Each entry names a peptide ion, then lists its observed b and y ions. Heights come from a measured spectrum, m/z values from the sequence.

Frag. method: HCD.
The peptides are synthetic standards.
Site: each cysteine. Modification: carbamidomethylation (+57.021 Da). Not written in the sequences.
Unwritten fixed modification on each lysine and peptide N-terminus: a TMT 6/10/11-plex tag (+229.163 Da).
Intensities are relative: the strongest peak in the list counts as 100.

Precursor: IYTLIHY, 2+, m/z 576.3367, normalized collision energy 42
<peaks>
mz 182.081 intens 1 <y1>
mz 319.140 intens 37 <y2>
mz 343.254 intens 31 <b1>
mz 432.224 intens 2 <y3>
mz 506.318 intens 36 <b2>
mz 607.365 intens 100 <b3>
mz 720.449 intens 59 <b4>
mz 833.533 intens 12 <b5>
</peaks>

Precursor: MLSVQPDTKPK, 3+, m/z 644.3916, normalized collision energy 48
<peaks>
mz 361.211 intens 75 <b1>
mz 376.276 intens 27 <y1>
mz 415.797 intens 3 <y3 2+>
mz 466.321 intens 12 <y4 2+>
mz 473.328 intens 100 <y2>
mz 474.295 intens 30 <b2>
mz 561.327 intens 62 <b3>
mz 572.361 intens 3 <y6 2+>
mz 660.395 intens 13 <b4>
mz 788.454 intens 9 <b5>
mz 931.634 intens 3 <y4>
mz 1000.534 intens 2 <b7>
mz 1143.714 intens 2 <y6>
</peaks>

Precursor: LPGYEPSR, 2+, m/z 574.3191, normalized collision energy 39
<peaks>
mz 175.119 intens 35 <y1>
mz 262.151 intens 1 <y2>
mz 343.254 intens 65 <b1>
mz 359.204 intens 54 <y3>
mz 403.196 intens 4 <y7 2+>
mz 440.307 intens 1 <b2>
mz 488.246 intens 3 <y4>
mz 497.328 intens 9 <b3>
mz 651.310 intens 2 <y5>
mz 660.392 intens 15 <b4>
mz 708.331 intens 8 <y6>
mz 789.434 intens 24 <b5>
mz 805.384 intens 100 <y7>
</peaks>

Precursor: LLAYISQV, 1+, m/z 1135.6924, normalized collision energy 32
<peaks>
mz 246.145 intens 1 <y2>
mz 333.177 intens 2 <y3>
mz 343.254 intens 35 <b1>
mz 456.338 intens 47 <b2>
mz 527.375 intens 82 <b3>
mz 690.439 intens 100 <b4>
mz 803.523 intens 50 <b5>
mz 890.555 intens 20 <b6>
mz 1018.613 intens 9 <b7>
</peaks>

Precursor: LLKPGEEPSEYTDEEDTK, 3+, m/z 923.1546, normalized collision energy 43
<peaks>
mz 343.254 intens 79 <b1>
mz 376.276 intens 39 <y1>
mz 407.302 intens 34 <b3 2+>
mz 456.338 intens 53 <b2>
mz 477.323 intens 100 <y2>
mz 484.339 intens 10 <b5 2+>
mz 548.860 intens 38 <b6 2+>
mz 592.350 intens 26 <y3>
mz 613.381 intens 35 <b7 2+>
mz 661.908 intens 14 <b8 2+>
mz 705.424 intens 10 <b9 2+>
mz 721.393 intens 18 <y4>
mz 769.945 intens 16 <b10 2+>
mz 813.596 intens 31 <b3>
mz 850.436 intens 21 <y5>
mz 959.514 intens 3 <b13 2+>
mz 965.462 intens 14 <y6>
mz 967.670 intens 3 <b5>
mz 1066.510 intens 13 <y7>
mz 1096.713 intens 8 <b6>
mz 1225.756 intens 6 <b7>
mz 1229.573 intens 7 <y8>
mz 1358.616 intens 2 <y9>
mz 1445.648 intens 2 <y10>
mz 1542.701 intens 3 <y11>
</peaks>

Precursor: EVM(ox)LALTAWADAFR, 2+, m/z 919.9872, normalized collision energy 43
<peaks>
mz 175.119 intens 47 <y1>
mz 322.187 intens 8 <y2>
mz 359.213 intens 91 <b1>
mz 393.224 intens 100 <y3>
mz 458.281 intens 36 <b2>
mz 508.251 intens 8 <y4>
mz 579.289 intens 3 <y5>
mz 605.317 intens 13 <b3>
mz 718.401 intens 9 <b4>
mz 765.368 intens 6 <y6>
mz 789.438 intens 10 <b5>
mz 836.405 intens 13 <y7>
mz 902.522 intens 4 <b6>
mz 937.453 intens 8 <y8>
mz 1050.537 intens 7 <y9>
mz 1121.574 intens 10 <y10>
mz 1234.658 intens 8 <y11>
</peaks>

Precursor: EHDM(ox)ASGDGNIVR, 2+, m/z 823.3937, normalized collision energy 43
<peaks>
mz 175.119 intens 47 <y1>
mz 274.187 intens 7 <y2>
mz 359.213 intens 46 <b1>
mz 387.271 intens 4 <y3>
mz 496.272 intens 20 <b2>
mz 501.314 intens 3 <y4>
mz 544.729 intens 4 <b8 2+>
mz 558.336 intens 100 <y5>
mz 575.761 intens 7 <y11 2+>
mz 611.299 intens 46 <b3>
mz 630.262 intens 2 <b10 2+>
mz 673.363 intens 3 <y6>
mz 730.384 intens 12 <y7>
mz 758.334 intens 2 <b4>
mz 817.416 intens 9 <y8>
mz 888.453 intens 16 <y9>
mz 1150.516 intens 2 <y11>
</peaks>

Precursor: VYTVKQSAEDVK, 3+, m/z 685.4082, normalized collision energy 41
<peaks>
mz 329.239 intens 73 <b1>
mz 376.276 intens 86 <y1>
mz 475.344 intens 100 <y2>
mz 492.302 intens 30 <b2>
mz 525.342 intens 21 <b5 2+>
mz 589.371 intens 18 <b6 2+>
mz 590.371 intens 23 <y3>
mz 593.350 intens 32 <b3>
mz 632.887 intens 17 <b7 2+>
mz 668.405 intens 9 <b8 2+>
mz 681.903 intens 15 <y8 2+>
mz 692.418 intens 21 <b4>
mz 719.414 intens 18 <y4>
mz 731.438 intens 12 <y9 2+>
mz 732.927 intens 14 <b9 2+>
mz 781.961 intens 14 <y10 2+>
mz 790.451 intens 79 <y5>
mz 839.974 intens 8 <b11 2+>
mz 863.493 intens 27 <y11 2+>
mz 877.483 intens 24 <y6>
mz 1005.541 intens 13 <y7>
</peaks>

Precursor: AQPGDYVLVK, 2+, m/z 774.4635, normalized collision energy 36
<peaks>
mz 301.207 intens 57 <b1>
mz 376.276 intens 54 <y1>
mz 429.266 intens 100 <b2>
mz 475.344 intens 30 <y2>
mz 526.319 intens 2 <b3>
mz 560.334 intens 2 <y8 2+>
mz 583.340 intens 3 <b4>
mz 588.428 intens 35 <y3>
mz 687.497 intens 11 <y4>
mz 698.367 intens 48 <b5>
mz 850.560 intens 29 <y5>
mz 861.430 intens 16 <b6>
mz 960.499 intens 19 <b7>
mz 965.587 intens 4 <y6>
mz 1022.608 intens 6 <y7>
mz 1073.583 intens 17 <b8>
mz 1119.661 intens 49 <y8>
mz 1172.651 intens 12 <b9>
mz 1247.720 intens 4 <y9>
</peaks>